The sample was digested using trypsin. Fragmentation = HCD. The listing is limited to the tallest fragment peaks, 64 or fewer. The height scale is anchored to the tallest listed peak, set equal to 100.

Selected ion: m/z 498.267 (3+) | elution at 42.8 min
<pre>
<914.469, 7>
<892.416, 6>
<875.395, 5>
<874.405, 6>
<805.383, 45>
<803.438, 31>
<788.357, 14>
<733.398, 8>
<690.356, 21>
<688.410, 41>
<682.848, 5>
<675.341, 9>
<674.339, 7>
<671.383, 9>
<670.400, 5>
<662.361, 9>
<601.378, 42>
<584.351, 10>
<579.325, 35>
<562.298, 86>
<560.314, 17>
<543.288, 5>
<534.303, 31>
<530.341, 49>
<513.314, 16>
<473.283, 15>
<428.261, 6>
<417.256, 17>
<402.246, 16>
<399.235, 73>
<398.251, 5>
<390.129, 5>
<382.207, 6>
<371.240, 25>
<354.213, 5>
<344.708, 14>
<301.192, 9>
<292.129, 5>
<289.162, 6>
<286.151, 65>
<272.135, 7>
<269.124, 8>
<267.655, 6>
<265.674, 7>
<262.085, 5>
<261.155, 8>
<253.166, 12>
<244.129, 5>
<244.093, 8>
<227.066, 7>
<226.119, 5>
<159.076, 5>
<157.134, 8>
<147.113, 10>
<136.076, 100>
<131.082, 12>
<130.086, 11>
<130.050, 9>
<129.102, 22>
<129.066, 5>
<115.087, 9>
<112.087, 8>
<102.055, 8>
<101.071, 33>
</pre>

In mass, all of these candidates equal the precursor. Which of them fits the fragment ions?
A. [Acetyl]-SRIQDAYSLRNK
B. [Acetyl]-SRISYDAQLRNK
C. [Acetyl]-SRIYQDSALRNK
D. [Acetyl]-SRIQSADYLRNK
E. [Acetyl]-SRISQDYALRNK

The answer is C, [Acetyl]-SRIYQDSALRNK. Count the b and y ions that match: 9 for A, 9 for B, 18 for C, 9 for D and 12 for E.

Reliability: almost certain
Fragment annotation:
  101.071 immonium Q
  102.055 a1
  112.087 immonium R-NH3
  129.102 y1-H2O
  130.050 b1
  130.086 y1-NH3
  131.082 y2^2
  136.076 immonium Y
  147.113 y1
  159.076 int. SA
  244.093 int. QD
  244.129 y2-NH3
  261.155 y2
  265.674 y4^2
  269.124 b2-NH3
  286.151 b2
  292.129 int. YQ
  301.192 y5^2
  344.708 y6^2
  371.240 a3
  382.207 b3-NH3
  399.235 b3
  417.256 y3
  428.261 int. SALR
  513.314 y4-NH3
  530.341 y4
  534.303 a4
  562.298 b4
  584.351 y5-NH3
  601.378 y5
  662.361 a5
  670.400 y6-H2O
  671.383 y6-NH3
  688.410 y6
  690.356 b5
  788.357 b6-NH3
  803.438 y7
  805.383 b6
  874.405 b7-H2O
  875.395 b7-NH3
  892.416 b7
  914.469 y8-NH3